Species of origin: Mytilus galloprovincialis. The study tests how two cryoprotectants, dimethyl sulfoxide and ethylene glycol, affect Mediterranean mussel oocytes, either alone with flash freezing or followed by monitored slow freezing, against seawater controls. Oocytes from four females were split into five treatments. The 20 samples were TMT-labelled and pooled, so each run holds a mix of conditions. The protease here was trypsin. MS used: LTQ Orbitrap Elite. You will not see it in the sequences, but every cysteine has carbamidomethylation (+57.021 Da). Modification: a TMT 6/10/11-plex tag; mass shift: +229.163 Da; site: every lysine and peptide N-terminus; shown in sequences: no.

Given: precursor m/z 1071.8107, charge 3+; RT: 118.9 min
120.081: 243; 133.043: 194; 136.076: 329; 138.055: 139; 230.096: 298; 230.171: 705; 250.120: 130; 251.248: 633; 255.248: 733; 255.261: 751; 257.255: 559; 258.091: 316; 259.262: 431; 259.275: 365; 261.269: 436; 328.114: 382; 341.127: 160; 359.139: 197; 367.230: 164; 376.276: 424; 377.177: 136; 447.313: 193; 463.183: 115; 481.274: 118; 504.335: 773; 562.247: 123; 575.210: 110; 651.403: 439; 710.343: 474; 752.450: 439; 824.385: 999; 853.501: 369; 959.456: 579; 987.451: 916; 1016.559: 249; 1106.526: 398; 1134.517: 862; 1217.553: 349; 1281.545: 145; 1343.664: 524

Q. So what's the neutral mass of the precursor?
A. 3212.410 Da; that is (m/z − 1.00728) times 3.

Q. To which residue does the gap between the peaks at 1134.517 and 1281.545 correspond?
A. The residue matching the gap of 147.028 is methionine (M) with oxidation, residue mass 147.035.

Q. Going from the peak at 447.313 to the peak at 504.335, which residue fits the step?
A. The two peaks differ by 57.022; this matches glycine (G), residue mass 57.021.

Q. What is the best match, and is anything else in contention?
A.
- HNNDNYFM[+15.9949]PCTACPDDYTTFGAK (99%)

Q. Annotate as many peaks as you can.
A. 824.385 is b5 | 987.451 is b6 | 1134.517 is b7 | 504.335 is y3 | 230.171 is cleaved tag | 959.456 is a6 | 1343.664 is y10 | 710.343 is b4 | 651.403 is y4 | 752.450 is y5 | 376.276 is y1 | 1106.526 is a7 | 328.114 is int(PDD) | 853.501 is y6 | 1217.553 is b8-CH4SO | 136.076 is imm. Y | 258.091 is int(PC) | 230.096 is int(PC-CO) | 1016.559 is y7 | 120.081 is imm. F | 359.139 is int(PCT) | 133.043 is imm. C(cam) | 447.313 is y2 | 367.230 is b1 | 341.127 is int(PCT-H2O) | 1281.545 is b8 | 481.274 is b2

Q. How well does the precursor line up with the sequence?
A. The calculated m/z is 1071.8087, so the error is +1.8 ppm.

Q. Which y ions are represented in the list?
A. y1, y2, y3, y4, y5, y6, y7 and y10.

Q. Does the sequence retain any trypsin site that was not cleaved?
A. No missed cleavages.

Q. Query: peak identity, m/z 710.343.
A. That's b4 at m/z 710.343, in other words the first 4 residues (HNND), charge 1+.